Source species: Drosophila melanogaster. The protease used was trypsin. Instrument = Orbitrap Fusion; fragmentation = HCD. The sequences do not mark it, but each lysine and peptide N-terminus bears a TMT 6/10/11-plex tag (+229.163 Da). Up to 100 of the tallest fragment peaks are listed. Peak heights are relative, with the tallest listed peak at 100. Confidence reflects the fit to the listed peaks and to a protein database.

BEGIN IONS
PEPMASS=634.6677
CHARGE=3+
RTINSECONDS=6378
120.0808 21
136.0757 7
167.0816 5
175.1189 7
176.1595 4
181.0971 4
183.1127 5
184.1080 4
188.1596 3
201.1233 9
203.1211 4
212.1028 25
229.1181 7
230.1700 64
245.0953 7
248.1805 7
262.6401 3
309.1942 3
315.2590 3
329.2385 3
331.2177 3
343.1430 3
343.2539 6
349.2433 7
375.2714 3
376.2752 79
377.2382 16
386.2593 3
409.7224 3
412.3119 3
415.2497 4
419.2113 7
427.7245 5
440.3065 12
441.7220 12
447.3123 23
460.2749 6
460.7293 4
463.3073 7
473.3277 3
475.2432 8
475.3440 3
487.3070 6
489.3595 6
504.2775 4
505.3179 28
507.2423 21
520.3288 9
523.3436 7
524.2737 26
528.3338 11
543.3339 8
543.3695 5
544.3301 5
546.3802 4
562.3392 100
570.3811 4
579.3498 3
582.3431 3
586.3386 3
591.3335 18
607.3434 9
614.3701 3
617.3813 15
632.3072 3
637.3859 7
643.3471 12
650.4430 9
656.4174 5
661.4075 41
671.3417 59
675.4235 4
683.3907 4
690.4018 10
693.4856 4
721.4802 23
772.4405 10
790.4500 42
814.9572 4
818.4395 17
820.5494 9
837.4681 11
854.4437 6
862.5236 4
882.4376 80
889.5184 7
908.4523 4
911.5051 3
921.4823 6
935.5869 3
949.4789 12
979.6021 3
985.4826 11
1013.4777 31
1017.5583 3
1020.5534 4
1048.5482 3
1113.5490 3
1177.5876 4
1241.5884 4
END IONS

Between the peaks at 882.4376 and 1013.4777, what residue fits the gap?
gap=131.0401; residue=methionine (M); residue mass=131.0405

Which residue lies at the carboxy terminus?
Lysine (K)

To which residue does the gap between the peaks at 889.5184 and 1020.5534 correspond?
Difference 131.0350, in line with methionine (M) (residue mass 131.0405).

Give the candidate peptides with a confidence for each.
- FM(ox)FPNMVEVGEK 99%

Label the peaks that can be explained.
120.0808 [imm. F] | 184.1080 [PN-CO internal] | 201.1233 [VE-CO internal] | 212.1028 [PN internal] | 229.1181 [VE internal] | 230.1700 [tag ion] | 343.1430 [PNM internal] | 349.2433 [a1+] | 376.2752 [y1+] | 377.2382 [b1+] | 460.2749 [b2-CH4SO+] | 487.3070 [y2-H2O+] | 505.3179 [y2+] | 524.2737 [b2+] | 544.3301 [y3-H2O+] | 562.3392 [y3+] | 607.3434 [b3-CH4SO+] | 643.3471 [a3+] | 661.4075 [y4+] | 671.3417 [b3+] | 772.4405 [y5-H2O+] | 790.4500 [y5+] | 818.4395 [b5-CH4SO+] | 854.4437 [a5+] | 882.4376 [b5+] | 889.5184 [y6+] | 949.4789 [b6-CH4SO+] | 985.4826 [a6+] | 1013.4777 [b6+] | 1020.5534 [y7+] | 1048.5482 [b7-CH4SO+] | 1177.5876 [b8-CH4SO+] | 1241.5884 [b8+]

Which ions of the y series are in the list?
y1, y2, y3, y4, y5, y6 and y7.

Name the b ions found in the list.
b1, b2, b3, b5, b6 and b8.

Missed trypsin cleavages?
Zero missed sites.

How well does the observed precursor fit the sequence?
The theoretical m/z is 634.6684, which gives an error of -1.1 ppm.